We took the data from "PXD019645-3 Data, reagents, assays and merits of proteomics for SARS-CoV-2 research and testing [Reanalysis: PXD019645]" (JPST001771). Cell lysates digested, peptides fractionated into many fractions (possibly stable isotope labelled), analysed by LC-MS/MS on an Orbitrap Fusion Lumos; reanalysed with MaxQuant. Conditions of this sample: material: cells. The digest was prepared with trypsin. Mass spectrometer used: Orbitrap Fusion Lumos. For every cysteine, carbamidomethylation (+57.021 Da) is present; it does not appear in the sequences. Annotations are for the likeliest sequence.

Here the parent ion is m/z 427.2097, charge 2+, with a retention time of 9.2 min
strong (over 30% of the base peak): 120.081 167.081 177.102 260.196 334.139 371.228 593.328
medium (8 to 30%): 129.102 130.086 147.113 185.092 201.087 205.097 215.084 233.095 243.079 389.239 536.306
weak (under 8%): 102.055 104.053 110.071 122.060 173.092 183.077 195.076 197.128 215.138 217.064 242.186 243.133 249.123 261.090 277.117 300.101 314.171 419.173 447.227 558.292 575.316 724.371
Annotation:
  147.113 y1
  260.196 y2
  389.239 y3
  536.306 y4
  593.328 y5
  724.371 y6
  261.090 b2
  129.102 y1-H2O
  130.086 y1-NH3
  242.186 y2-H2O
  371.228 y3-H2O
  575.316 y5-H2O
  243.079 b2-H2O
  300.101 b3-H2O
  102.055 a1
  233.095 a2
  177.102 int GF-CO
  205.097 int GF
  215.138 int EL-CO
  243.133 int EL
  249.123 int FE-CO
  277.117 int FE
  334.139 int GFE
  104.053 Imm-M
  120.081 Imm-F
Ranking:
- EMGFELK [very strong]
PTMs: none
Chemical formula: C38H60N8O12S
Calculated mass: 852.4051 Da
Matched intensity: 70%
Bond coverage: 6 of 6
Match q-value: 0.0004